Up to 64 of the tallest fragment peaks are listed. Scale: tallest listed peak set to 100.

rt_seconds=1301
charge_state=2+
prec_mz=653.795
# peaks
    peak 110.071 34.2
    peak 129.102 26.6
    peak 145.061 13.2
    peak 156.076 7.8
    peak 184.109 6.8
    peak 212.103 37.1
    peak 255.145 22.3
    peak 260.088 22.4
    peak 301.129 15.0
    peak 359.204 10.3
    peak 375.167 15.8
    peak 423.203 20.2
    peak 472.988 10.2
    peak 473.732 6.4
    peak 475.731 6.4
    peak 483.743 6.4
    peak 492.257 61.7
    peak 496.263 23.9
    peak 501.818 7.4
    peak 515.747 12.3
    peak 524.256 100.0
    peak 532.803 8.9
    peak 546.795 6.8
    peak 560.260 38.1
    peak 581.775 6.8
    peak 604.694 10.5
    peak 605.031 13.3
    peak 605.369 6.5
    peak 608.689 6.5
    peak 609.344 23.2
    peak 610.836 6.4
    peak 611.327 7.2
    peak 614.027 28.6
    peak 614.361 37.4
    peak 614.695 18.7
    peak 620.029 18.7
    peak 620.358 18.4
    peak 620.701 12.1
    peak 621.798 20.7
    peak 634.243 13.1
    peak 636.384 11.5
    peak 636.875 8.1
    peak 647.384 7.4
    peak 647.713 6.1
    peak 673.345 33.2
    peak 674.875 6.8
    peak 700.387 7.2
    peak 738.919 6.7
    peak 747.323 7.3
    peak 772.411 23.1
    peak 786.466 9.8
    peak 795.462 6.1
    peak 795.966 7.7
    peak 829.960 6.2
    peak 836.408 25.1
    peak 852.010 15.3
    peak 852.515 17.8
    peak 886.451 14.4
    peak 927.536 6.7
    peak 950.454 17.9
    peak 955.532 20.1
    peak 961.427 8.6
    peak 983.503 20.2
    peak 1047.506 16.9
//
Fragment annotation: 423.203 y3+ +RM(ox)T, 560.260 y4+ +H, 673.345 y5+ +L, 836.408 y6+ +Y, 950.454 y7+ +N, 475.731 y7++, 1047.506 y8+ +P, 524.256 y8++, 581.775 y9++ +D, 145.061 b2+ +SG, 260.088 b3+ +D, 634.243 b6+ +PNY, 359.204 y3-CH4SO+, 496.263 y4-CH4SO+, 609.344 y5-CH4SO+, 772.411 y6-CH4SO+, 886.451 y7-CH4SO+, 983.503 y8-CH4SO+, 492.257 y8-CH4SO++, 515.747 y8-NH3++, 621.798 prec-CH4SO++, 375.167 internal PNY, 110.071 Imm-H
Putative IDs:
* SGDPNYLHRM(ox)T, 99%
Modifications: oxidation on M10 | Molecular formula: C54H83N17O19S | Share of listed intensity explained: 53% | Backbone bonds with an ion: 7 of 10 | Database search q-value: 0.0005 | Protein: Serine/threonine-protein phosphatase 2A 65 kDa regulatory subunit A alpha isoform (PPP2R1A, P30153) | Protein positions: 490-500 | Protein's organism: Homo sapiens | Precursor neutral mass: 1305.575 Da | Residues the ladder does not order: S1-G2, R9-T11

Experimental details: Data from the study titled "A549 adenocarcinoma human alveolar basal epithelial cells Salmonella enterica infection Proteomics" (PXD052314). Species listed for the study: Escherichia coli and Homo sapiens. Data were acquired on peptides that had not been treated with a protease. MS instrument: Orbitrap Exploris 480 | fragmentation: HCD.